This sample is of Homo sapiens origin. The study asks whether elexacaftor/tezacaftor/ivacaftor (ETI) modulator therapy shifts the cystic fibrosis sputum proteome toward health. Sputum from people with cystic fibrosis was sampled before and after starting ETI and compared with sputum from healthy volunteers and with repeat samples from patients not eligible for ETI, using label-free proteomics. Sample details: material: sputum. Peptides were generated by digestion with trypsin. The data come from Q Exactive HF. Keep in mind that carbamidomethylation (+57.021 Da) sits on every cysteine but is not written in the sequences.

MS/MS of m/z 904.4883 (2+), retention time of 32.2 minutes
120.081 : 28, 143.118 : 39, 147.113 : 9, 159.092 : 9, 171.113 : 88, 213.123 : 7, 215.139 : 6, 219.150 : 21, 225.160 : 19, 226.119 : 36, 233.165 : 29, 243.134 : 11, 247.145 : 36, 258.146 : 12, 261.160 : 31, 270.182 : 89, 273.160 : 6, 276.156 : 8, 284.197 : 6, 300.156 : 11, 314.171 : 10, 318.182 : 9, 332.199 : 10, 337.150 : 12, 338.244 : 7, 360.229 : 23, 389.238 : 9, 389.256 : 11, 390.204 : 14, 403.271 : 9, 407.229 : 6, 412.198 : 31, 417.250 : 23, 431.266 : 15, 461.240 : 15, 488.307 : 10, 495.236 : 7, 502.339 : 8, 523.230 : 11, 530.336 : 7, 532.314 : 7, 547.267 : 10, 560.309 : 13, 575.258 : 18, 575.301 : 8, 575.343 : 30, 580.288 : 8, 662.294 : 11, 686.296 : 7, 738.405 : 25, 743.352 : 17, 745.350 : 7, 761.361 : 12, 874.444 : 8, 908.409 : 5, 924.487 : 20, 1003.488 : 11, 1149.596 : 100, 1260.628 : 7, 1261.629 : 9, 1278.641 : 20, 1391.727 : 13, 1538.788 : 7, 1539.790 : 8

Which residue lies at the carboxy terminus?
K = lysine.

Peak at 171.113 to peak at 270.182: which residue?
Gap of 99.069 observed, consistent with residue mass 99.068 for valine (V).

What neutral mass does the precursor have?
1806.962 Da [(m/z − 1.00728) × 2].

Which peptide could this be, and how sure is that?
AVVFLEPQWYSVLEK
Certainty: almost certain
Lower-ranked matches: n/a

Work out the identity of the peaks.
{"imm. F": 120.081, "a2": 143.118, "y1": 147.113, "imm. W": 159.092, "b2": 171.113, "int LE-CO": 215.139, "int VF-CO": 219.150, "int PQ": 226.119, "int FL-CO": 233.165, "int LE": 243.134, "int VF": 247.145, "y2-H2O": 258.146, "int FL": 261.160, "b3": 270.182, "y2": 276.156, "int VFL": 360.229, "y3": 389.238, "a4": 389.256, "int FLE": 390.204, "int PQW": 412.198, "b4": 417.250, "y4": 488.307, "a5": 502.339, "b5": 530.336, "y9^2": 575.301, "y5": 575.343, "int PQWYS": 662.294, "y6": 738.405, "int PQWYSV": 761.361, "y7": 924.487, "y9": 1149.596, "y10-H2O": 1260.628, "y10-H2O iso1": 1261.629, "y10": 1278.641, "y11": 1391.727, "y12": 1538.788, "y12 iso1": 1539.790}

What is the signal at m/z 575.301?
The ion observed at m/z 575.301 is y9^2. It represents the last 9 residues (PQWYSVLEK), charge 2+.

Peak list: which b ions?
b2, b3, b4 and b5.

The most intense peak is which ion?
Peak m/z 1149.596 -> y9: the last 9 residues (PQWYSVLEK), charge 1+.

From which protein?
Low affinity immunoglobulin gamma Fc region receptor III-B (FCGR3B, O75015), residues 26 to 40.